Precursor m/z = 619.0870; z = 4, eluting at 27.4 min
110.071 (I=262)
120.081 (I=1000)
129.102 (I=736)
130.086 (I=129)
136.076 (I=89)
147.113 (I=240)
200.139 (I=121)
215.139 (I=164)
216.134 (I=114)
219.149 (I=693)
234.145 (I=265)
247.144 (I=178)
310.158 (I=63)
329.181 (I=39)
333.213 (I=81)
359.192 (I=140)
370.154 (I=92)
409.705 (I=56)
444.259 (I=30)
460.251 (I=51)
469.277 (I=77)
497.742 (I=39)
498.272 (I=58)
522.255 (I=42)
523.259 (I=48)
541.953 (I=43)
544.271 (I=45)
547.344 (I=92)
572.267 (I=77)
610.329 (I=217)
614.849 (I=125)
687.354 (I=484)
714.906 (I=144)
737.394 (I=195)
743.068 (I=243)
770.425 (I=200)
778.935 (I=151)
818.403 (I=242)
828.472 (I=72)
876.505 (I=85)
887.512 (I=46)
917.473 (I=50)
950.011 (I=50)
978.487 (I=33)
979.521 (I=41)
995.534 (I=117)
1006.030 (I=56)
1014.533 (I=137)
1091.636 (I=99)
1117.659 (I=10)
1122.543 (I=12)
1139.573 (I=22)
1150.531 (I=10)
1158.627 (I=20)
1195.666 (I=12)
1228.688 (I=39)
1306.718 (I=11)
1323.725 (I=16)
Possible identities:
1. FVAKENEVQSLHSKLTDTLVSK - 99%
Mods: none; Calculated monoisotopic mass: 2472.3224 Da; Precursor error: -1.4 ppm; Intensity explained: 71%; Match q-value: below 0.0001; From protein: Kinectin (KTN1, Q86UP2); Species: Homo sapiens; Measured neutral mass: 2472.319 Da; Order not shown by the fragments: F1-V2, A3-E5, N6-E7, S10-L11, S13-K14, L15-D17, T18-L19
What each peak is:
110.071 (I=262) immonium H
120.081 (I=1000) immonium F
129.102 (I=736) y1-H2O
130.086 (I=129) y1-NH3
136.076 (I=89) unknown
147.113 (I=240) y1
200.139 (I=121) int AK
215.139 (I=164) y4-NH3++
216.134 (I=114) y2-H2O
219.149 (I=693) a2
234.145 (I=265) y2
247.144 (I=178) b2
310.158 (I=63) unknown
329.181 (I=39) int AKE
333.213 (I=81) y3
359.192 (I=140) unknown
370.154 (I=92) unknown
409.705 (I=56) b7++
444.259 (I=30) unknown
460.251 (I=51) unknown
469.277 (I=77) unknown
497.742 (I=39) unknown
498.272 (I=58) unknown
522.255 (I=42) unknown
523.259 (I=48) unknown
541.953 (I=43) unknown
544.271 (I=45) unknown
547.344 (I=92) y5
572.267 (I=77) unknown
610.329 (I=217) unknown
614.849 (I=125) y11++
687.354 (I=484) unknown
714.906 (I=144) y13++
737.394 (I=195) unknown
743.068 (I=243) y20+++
770.425 (I=200) y14-NH3++
778.935 (I=151) y14++
818.403 (I=242) b7
828.472 (I=72) y15++
876.505 (I=85) y8
887.512 (I=46) unknown
917.473 (I=50) b8
950.011 (I=50) y17++
978.487 (I=33) unknown
979.521 (I=41) unknown
995.534 (I=117) unknown
1006.030 (I=56) unknown
1014.533 (I=137) unknown
1091.636 (I=99) y10
1117.659 (I=10) unknown
1122.543 (I=12) unknown
1139.573 (I=22) unknown
1150.531 (I=10) unknown
1158.627 (I=20) unknown
1195.666 (I=12) unknown
1228.688 (I=39) y11
1306.718 (I=11) unknown
1323.725 (I=16) unknown

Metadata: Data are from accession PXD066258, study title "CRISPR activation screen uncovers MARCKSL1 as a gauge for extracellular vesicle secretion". Organism: Homo sapiens. The study asks how cells balance plasma membrane budding and late endosome fusion in extracellular vesicle release, following up a CRISPRa screen that identified MARCKSL1 as a regulator of CD63 surface display. These runs are gel bands from TurboID proximity biotinylation pull-downs used to find MARCKSL1 interaction partners in human cells. The protease used was trypsin. Fragmentation method: HCD.